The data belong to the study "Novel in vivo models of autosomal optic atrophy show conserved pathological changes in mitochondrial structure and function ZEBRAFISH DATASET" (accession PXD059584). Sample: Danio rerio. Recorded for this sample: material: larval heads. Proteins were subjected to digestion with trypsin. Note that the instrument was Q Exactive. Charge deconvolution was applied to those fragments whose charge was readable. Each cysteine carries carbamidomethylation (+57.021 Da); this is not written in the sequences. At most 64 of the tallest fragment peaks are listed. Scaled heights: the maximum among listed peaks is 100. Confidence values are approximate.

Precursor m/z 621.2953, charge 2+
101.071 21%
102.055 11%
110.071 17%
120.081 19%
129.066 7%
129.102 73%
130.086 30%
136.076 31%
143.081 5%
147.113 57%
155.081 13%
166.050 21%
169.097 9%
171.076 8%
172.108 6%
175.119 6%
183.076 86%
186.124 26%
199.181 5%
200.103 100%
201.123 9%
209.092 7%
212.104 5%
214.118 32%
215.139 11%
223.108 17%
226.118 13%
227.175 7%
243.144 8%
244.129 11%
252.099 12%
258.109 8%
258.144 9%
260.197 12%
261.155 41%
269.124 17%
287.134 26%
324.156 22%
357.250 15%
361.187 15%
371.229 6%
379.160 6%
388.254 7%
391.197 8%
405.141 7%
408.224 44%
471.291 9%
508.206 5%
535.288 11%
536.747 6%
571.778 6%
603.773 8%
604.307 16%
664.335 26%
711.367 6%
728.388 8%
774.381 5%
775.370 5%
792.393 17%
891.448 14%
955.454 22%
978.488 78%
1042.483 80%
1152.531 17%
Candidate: AQSYQEM[Oxidation]QIK [near certain]
Chemical formula: C52H84N14O19S
Calculated mass: 1240.5758 Da
Mass error: +0.2 ppm
Share of listed intensity explained: 64%
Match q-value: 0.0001
Species: Danio rerio
Neutral mass: 1240.576 Da
Annotation:
imm. Q: 101.071
imm. E: 102.055
y1-H2O+: 129.102
y1-NH3+: 130.086
imm. Y: 136.076
y1+: 147.113
a2+: 172.108
b2-NH3+: 183.076
b2+: 200.103
internal QE: 258.109
y2+: 260.197
b3-H2O+: 269.124
b3+: 287.134
y5-NH3++: 324.156
y3-NH3+: 371.229
internal QSY: 379.160
y3+: 388.254
internal QEM[Oxidation]: 405.141
y4-CH4SO+: 471.291
internal SYQE: 508.206
y4+: 535.288
y5+: 664.335
y6-CH4SO+: 728.388
y6-H2O+: 774.381
y6-NH3+: 775.370
y6+: 792.393
y7+: 955.454
y8-CH4SO+: 978.488
y8+: 1042.483
y9-H2O+: 1152.531